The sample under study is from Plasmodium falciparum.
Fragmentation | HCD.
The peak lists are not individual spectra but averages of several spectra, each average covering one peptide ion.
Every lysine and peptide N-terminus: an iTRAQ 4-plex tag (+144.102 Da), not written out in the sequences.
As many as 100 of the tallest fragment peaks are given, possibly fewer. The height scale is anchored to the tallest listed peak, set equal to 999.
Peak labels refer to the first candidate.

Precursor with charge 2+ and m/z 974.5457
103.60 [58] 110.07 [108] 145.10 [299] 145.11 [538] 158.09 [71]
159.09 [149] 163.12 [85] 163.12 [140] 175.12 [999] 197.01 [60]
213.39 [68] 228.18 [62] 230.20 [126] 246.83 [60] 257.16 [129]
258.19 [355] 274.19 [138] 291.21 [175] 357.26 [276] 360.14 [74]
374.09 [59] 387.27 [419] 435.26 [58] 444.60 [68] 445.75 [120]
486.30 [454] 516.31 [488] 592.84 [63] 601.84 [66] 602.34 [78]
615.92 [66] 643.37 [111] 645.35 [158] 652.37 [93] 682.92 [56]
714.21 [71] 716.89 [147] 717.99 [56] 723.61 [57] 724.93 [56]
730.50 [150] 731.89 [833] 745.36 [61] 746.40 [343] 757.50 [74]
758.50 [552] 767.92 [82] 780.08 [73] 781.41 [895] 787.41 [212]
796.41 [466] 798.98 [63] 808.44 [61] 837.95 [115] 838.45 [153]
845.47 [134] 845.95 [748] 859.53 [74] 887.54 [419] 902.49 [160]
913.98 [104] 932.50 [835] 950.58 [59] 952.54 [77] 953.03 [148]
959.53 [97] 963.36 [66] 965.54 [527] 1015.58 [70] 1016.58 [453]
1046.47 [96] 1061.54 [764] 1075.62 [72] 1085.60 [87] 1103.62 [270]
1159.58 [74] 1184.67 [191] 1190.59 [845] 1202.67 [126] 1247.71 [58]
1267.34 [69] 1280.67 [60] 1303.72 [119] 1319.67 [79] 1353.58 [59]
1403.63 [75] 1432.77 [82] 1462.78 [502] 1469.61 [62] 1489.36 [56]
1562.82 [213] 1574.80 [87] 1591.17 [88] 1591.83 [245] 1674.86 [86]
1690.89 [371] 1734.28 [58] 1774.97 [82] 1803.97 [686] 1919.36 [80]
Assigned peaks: intact tag = 145.11, y1-NH3 = 158.09, y1 = 175.12, a1 = 230.20, y2-NH3 = 257.16, b1 = 258.19, y2 = 274.19, b2 = 357.26, TEE internal = 360.14, y3 = 387.27, b3 = 486.30, y4 = 516.31, b8-H2O++ = 592.84, b8++ = 601.84, b8++ M+1 = 602.34, y5 = 645.35, b9++ = 652.37, b10++ = 716.89, a4 = 730.50, y11++ = 731.89, y6 = 746.40, b4 = 758.50, b11++ = 781.41, y12-H2O++ = 787.41, y12++ = 796.41, b12++ = 837.95, b12++ M+1 = 838.45, y7 = 845.47, y13++ = 845.95, a5 = 859.53, b5 = 887.54, y8 = 932.50, p-H2O++ = 965.54, b6 = 1016.58, y9 = 1061.54, a7 = 1075.62, b7-H2O = 1085.60, b7 = 1103.62, b8-H2O = 1184.67, y10 = 1190.59, b9 = 1303.72, b10 = 1432.77, y11 = 1462.78, y12-NH3 = 1574.80, y12 = 1591.83, y13 = 1690.89
Proposed sequence: IVEKEESVTEEIVR, 99%
Intensity explained: 74%
Cleavages seen: 13 of 13
Order taken from the database: none